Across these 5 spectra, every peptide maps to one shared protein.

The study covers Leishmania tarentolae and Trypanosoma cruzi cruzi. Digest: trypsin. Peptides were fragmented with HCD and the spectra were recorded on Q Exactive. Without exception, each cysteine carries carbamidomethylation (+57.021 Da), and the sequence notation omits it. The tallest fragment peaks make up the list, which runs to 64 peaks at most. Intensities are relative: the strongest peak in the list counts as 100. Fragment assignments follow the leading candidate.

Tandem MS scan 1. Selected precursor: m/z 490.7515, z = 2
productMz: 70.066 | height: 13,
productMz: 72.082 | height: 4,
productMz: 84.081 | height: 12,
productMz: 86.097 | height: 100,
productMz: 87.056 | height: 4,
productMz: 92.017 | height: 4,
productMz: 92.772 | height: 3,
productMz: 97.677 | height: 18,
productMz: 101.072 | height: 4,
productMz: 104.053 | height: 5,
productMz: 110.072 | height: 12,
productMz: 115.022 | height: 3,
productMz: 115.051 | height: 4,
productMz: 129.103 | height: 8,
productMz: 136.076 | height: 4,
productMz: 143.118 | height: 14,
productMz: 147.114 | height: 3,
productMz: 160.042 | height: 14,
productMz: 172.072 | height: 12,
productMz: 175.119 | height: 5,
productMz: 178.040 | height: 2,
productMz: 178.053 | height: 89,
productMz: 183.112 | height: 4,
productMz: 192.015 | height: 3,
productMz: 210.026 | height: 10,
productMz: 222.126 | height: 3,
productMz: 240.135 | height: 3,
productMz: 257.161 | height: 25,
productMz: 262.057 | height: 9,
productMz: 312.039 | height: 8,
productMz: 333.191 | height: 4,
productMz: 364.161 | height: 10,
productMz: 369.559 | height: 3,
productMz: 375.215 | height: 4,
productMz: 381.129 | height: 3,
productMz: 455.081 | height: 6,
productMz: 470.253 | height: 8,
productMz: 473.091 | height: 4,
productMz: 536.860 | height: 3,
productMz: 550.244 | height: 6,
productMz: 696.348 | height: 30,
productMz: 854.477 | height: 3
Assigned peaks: imm(P) = 70.066, imm(K-NH3) = 84.081, imm(L/I) = 86.097, a2 = 87.056, imm(H) = 110.072, b2 = 115.051, y1-H2O = 129.103, y1 = 147.114, b3 = 172.072, y2 = 333.191, internal PEH = 364.161, y3 = 470.253, internal PEHW = 550.244, y5 = 696.348
Shortlist:
* GGGLPEHWK | confident

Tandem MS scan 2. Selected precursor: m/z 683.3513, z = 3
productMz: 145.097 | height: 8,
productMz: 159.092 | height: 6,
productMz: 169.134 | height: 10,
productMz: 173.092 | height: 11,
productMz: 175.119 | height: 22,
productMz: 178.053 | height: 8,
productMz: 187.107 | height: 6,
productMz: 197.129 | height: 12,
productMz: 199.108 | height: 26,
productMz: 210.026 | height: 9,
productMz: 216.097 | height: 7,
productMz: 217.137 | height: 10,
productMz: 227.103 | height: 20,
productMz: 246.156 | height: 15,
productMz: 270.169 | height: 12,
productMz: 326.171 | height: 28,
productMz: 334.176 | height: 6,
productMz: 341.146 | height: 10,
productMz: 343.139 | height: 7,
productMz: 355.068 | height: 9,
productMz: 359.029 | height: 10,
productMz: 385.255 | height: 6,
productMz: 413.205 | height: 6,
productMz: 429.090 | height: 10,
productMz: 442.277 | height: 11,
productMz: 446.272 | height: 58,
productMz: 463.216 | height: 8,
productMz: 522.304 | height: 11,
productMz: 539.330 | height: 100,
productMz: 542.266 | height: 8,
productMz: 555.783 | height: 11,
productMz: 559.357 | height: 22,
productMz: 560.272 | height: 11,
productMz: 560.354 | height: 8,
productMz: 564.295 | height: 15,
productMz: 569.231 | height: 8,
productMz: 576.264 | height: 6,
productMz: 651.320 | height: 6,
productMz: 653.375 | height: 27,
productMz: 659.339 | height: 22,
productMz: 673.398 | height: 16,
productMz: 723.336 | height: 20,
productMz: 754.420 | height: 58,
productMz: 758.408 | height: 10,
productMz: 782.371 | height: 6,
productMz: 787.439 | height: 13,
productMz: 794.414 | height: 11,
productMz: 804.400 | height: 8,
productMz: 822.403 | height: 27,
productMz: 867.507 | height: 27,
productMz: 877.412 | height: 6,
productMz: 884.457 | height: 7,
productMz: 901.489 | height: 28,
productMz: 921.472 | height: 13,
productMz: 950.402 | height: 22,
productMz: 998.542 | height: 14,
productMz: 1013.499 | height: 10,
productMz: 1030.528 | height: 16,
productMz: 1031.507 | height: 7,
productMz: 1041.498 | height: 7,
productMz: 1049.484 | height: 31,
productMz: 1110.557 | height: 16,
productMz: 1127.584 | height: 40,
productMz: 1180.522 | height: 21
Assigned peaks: y1 = 175.119, y2 = 246.156, internal PVE = 326.171, internal SFV = 334.176, internal PEN = 341.146, internal NNN = 343.139, internal PVES = 413.205, y4 = 446.272, internal VESF = 463.216, y10-NH3^2 = 555.783, y5 = 559.357, internal PVESF = 560.272, y10^2 = 564.295, internal PENNN = 569.231, b5 = 576.264, internal PVESFV = 659.339, y6 = 673.398, b6 = 723.336, y7 = 787.439, a7 = 794.414, b7-H2O = 804.400, b7 = 822.403, y8-NH3 = 884.457, y8 = 901.489, b8 = 921.472, y9-NH3 = 1013.499, y9 = 1030.528, y10-NH3 = 1110.557, y10 = 1127.584
Shortlist:
* YPVESFVVPENNNISLAR | confident

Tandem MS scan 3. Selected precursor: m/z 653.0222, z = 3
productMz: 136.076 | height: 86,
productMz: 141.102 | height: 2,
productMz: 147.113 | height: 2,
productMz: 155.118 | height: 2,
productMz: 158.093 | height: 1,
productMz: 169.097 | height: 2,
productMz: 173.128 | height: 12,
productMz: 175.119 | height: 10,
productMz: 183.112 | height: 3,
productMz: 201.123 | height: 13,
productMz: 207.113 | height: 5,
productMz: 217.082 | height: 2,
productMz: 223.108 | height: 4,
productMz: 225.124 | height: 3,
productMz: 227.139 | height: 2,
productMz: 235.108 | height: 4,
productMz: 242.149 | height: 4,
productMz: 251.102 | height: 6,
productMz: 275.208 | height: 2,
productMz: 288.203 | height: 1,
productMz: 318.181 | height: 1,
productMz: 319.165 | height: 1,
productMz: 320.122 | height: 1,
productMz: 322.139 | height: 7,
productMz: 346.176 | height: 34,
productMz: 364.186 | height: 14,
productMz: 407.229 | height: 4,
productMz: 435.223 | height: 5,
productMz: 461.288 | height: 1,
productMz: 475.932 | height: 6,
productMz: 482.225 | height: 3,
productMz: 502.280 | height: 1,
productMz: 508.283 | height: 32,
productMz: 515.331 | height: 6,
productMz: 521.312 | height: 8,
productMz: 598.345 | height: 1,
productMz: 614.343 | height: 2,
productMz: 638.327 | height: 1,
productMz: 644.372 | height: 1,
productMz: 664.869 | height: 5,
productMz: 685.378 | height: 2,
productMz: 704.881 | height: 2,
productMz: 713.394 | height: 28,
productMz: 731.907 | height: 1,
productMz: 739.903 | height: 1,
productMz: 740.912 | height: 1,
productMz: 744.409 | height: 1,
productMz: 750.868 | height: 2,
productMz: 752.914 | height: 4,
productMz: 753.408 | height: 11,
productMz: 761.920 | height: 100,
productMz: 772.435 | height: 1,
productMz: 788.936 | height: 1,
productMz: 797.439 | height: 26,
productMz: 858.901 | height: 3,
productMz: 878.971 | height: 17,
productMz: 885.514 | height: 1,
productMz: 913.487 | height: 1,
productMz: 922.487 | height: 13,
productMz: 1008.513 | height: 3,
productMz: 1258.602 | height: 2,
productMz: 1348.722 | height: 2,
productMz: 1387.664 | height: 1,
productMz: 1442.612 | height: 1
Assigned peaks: imm(Y) = 136.076, internal AP-CO = 141.102, y1-NH3 = 158.093, internal AP = 169.097, a2 = 173.128, y1 = 175.119, b2-H2O = 183.112, b2 = 201.123, internal YA-CO = 207.113, internal SY-CO = 223.108, internal YA = 235.108, internal IQ = 242.149, internal SY = 251.102, y2 = 288.203, internal SYA = 322.139, b3-H2O = 346.176, b3 = 364.186, a4 = 407.229, b4 = 435.223, internal PPTAD = 482.225, y4 = 515.331, y8^2 = 521.312, y10^2 = 614.343, internal PPTADR = 638.327, y5 = 644.372, y11^2 = 664.869, y12-NH3^2 = 704.881, y12^2 = 713.394, y13-H2O^2 = 752.914, y13-NH3^2 = 753.408, y13^2 = 761.920, y6 = 772.435, y14^2 = 797.439, y15^2 = 878.971, y7 = 885.514, y16-H2O^2 = 913.487, y16^2 = 922.487
Shortlist:
* LSYAPPTADRIQEVQLR | confident

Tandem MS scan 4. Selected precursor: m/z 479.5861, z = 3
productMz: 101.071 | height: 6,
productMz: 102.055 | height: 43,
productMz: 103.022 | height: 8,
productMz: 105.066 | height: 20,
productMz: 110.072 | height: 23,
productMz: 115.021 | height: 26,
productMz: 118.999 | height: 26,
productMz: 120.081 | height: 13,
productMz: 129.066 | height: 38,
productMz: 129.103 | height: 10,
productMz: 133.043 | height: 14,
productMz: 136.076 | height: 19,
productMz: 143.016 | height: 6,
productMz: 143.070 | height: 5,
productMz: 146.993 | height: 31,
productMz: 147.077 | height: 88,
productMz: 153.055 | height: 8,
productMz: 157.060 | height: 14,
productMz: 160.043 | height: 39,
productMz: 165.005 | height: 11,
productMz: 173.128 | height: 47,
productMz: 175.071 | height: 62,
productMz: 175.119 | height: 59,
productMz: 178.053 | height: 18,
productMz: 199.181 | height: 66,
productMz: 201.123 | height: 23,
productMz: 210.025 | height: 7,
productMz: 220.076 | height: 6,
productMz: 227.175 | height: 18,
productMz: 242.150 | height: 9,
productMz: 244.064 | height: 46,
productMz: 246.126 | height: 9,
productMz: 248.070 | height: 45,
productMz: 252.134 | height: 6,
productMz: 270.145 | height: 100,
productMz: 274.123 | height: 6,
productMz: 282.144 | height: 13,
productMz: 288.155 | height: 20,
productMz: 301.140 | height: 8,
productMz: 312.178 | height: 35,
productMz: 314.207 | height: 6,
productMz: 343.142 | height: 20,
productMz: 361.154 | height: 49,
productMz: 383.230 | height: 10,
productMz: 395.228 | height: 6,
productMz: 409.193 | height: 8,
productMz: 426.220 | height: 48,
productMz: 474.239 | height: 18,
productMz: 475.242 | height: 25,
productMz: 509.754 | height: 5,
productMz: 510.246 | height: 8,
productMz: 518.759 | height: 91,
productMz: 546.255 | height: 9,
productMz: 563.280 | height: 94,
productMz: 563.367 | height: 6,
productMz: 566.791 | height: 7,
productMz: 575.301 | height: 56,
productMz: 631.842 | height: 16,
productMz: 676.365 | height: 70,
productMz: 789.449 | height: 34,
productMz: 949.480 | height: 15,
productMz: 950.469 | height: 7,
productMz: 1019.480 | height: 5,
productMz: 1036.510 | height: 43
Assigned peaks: imm(H) = 110.072, imm(C(cam)) = 133.043, a2 = 147.077, b2-H2O = 157.060, internal SL-CO = 173.128, b2 = 175.071, y1 = 175.119, internal LI-CO = 199.181, internal SL = 201.123, internal SC-CO = 220.076, internal LI = 227.175, internal CL-CO = 246.126, internal SC = 248.070, b3-H2O = 270.145, internal CL = 274.123, y4^2 = 282.144, b3 = 288.155, y2 = 312.178, internal SLI = 314.207, internal ISC-H2O = 343.142, internal ISC = 361.154, b4-H2O = 383.230, y6^2 = 395.228, y3-NH3 = 409.193, y3 = 426.220, internal LISC = 474.239, y7^2 = 475.242, y8-H2O^2 = 509.754, y8-NH3^2 = 510.246, y8^2 = 518.759, y4-NH3 = 546.255, y4 = 563.280, y9-NH3^2 = 566.791, y9^2 = 575.301, y10^2 = 631.842, y5 = 676.365, y6 = 789.449, y7 = 949.480, y8-NH3 = 1019.480, y8 = 1036.510
Shortlist:
* SSLISCLLHNHR | confident

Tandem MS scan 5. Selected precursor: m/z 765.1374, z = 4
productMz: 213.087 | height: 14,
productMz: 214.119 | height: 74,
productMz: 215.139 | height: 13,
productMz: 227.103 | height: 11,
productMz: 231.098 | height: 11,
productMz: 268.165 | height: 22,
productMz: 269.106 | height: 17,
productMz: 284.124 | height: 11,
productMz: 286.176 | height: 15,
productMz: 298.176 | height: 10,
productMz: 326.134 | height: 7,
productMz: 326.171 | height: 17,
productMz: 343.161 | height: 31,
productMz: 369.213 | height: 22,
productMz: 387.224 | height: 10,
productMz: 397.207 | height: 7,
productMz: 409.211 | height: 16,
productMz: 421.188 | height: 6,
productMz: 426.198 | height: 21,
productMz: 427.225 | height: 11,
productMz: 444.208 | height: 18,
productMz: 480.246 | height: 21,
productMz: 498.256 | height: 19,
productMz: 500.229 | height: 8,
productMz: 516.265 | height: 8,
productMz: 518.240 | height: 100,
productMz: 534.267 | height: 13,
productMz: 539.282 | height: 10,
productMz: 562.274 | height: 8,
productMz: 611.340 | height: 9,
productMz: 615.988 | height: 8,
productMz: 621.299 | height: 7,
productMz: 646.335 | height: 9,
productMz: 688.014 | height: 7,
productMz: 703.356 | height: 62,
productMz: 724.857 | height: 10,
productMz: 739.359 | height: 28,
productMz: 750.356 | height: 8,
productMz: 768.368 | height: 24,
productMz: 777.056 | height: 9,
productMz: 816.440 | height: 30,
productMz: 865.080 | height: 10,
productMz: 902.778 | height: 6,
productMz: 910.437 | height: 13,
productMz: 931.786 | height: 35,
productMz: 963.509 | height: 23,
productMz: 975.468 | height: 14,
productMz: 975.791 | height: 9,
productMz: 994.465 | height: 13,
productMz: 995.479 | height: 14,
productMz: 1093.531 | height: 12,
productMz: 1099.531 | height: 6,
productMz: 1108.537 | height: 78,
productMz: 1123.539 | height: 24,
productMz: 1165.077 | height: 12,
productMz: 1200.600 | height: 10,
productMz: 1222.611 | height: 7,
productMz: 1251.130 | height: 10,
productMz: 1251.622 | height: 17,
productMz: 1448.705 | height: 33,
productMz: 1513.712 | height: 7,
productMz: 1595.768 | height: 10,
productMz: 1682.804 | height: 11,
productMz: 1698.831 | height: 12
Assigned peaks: internal ET-H2O = 213.087, b2 = 214.119, internal TL = 215.139, internal PE = 227.103, internal ET = 231.098, internal LTA-H2O = 268.165, internal PEG = 284.124, internal LTA = 286.176, b3-NH3 = 326.134, internal PEV = 326.171, b3 = 343.161, internal TLTA = 387.224, internal LPEG = 397.207, y4 = 421.188, b4-H2O = 426.198, b4 = 444.208, y5 = 518.240, internal PEGLH = 534.267, b5-H2O = 539.282, y10^2 = 562.274, internal PEGLHS = 621.299, y6 = 646.335, y7 = 703.356, y13^2 = 724.857, y20^3 = 739.359, y21^3 = 777.056, y8 = 816.440, y16^2 = 910.437, y9 = 963.509, y18^2 = 995.479, y20-H2O^2 = 1099.531, y20^2 = 1108.537, y10 = 1123.539, y21^2 = 1165.077, y22^2 = 1200.600, y11 = 1222.611, y23^2 = 1251.130, y23^2 13C = 1251.622, y13 = 1448.705, y14 = 1595.768, y15 = 1682.804
Shortlist:
* NVETLTALPEGLHSFPEVCFIGKPGCGK | confident

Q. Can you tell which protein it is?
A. G domain-containing protein (LtaPh_3232400, A0A640KQH9, Leishmania tarentolae).

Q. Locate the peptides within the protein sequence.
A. NVETLTALPEGLHSFPEVCFIGKPGCGK (70-97), SSLISCLLHNHR (98-109), LSYAPPTADRIQEVQLR (327-343), YPVESFVVPENNNISLAR (344-361), GGGLPEHWK (463-471).

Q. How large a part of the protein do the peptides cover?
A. 84 of 774 residues, which is 11%.